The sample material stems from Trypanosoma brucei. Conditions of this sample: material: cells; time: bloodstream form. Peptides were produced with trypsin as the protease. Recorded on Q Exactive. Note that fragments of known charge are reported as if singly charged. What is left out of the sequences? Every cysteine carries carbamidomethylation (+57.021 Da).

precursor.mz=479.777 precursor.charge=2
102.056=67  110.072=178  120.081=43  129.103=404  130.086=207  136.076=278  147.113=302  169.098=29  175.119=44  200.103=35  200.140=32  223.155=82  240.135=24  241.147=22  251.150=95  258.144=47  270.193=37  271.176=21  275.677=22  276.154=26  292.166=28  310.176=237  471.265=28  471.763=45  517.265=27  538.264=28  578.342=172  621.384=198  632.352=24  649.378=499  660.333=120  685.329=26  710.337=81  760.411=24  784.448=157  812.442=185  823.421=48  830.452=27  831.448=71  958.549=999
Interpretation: RIPNPAYK
Assignment confidence: 0.99
Next best: none
Modified residues: none
Monoisotopic mass: 957.5396 Da
Cleavages seen: 5 of 7
Neutral mass: 957.539 Da
Stretches of unproven order: R1-I2, P3-N4
Matched peaks:
129.103,y1-H2O
130.086,y1-NH3
136.076,immonium Y
147.113,y1
241.147,b4²⁺
270.193,b2
292.166,y2-H2O
310.176,y2
471.265,prec-NH3²⁺
578.342,b5
621.384,a6
632.352,b6-NH3
649.378,b6
784.448,a7
812.442,b7
958.549,prec